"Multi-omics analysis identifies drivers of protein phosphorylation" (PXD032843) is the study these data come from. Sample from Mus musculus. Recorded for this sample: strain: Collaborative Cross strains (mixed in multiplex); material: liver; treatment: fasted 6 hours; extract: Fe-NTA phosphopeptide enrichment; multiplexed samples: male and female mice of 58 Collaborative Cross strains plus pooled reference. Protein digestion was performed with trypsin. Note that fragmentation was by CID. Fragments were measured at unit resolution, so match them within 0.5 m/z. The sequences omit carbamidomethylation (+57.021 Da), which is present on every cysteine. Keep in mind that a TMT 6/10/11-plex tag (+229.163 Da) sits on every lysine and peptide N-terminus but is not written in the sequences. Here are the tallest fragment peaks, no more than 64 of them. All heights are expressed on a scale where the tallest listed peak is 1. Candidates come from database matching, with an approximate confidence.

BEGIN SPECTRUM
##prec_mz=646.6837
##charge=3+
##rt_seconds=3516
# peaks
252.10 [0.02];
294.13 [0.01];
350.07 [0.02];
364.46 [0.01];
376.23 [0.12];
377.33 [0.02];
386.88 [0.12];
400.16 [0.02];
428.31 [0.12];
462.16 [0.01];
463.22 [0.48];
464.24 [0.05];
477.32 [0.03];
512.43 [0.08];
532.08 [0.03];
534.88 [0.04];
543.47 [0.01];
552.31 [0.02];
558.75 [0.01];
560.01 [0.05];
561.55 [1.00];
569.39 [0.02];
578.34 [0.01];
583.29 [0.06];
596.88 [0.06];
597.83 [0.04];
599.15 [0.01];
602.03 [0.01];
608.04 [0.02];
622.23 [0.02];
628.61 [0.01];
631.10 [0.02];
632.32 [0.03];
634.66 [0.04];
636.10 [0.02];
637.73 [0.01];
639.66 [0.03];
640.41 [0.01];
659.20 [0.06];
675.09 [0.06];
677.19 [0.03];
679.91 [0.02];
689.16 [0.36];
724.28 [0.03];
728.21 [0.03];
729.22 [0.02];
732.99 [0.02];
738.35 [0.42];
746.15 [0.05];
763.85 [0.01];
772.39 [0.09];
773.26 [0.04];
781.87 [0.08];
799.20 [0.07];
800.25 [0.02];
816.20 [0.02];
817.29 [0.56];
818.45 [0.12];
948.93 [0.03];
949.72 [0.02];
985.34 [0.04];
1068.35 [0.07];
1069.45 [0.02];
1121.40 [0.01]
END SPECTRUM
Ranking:
1. EQTASAPAT(+79.97)PLVSK [near certain]
Modifications: phosphorylation on T9 | Monoisotopic mass: 1937.0277 Da | Precursor mass error: +0.8 ppm | Organism: Mus musculus | Order not shown by the fragments: E1-A4, P7-A8, L11-V12
Annotation: 376.23 [y1] | 377.33 [y1 13C] | 386.88 [y5++] | 428.31 [y6-H3PO4++] | 463.22 [y2] | 464.24 [y2 13C] | 477.32 [y6++] | 534.88 [b9-H3PO4++] | 561.55 [y8++] | 583.29 [b10-H3PO4++] | 596.88 [y9++] | 632.32 [b10++] | 639.66 [b11-H3PO4++] | 659.20 [b4] | 677.19 [y12-H3PO4++] | 689.16 [b11++ or b12-H3PO4++] | 728.21 [b5-H2O] | 738.35 [b12++] | 746.15 [b5] | 772.39 [y5] | 773.26 [y5 13C] | 781.87 [b13++] | 799.20 [b6-H2O] | 800.25 [b6-H2O 13C] | 817.29 [b6] | 818.45 [b6 13C] | 985.34 [b8] | 1068.35 [b9-H3PO4] | 1069.45 [b9-H3PO4 13C]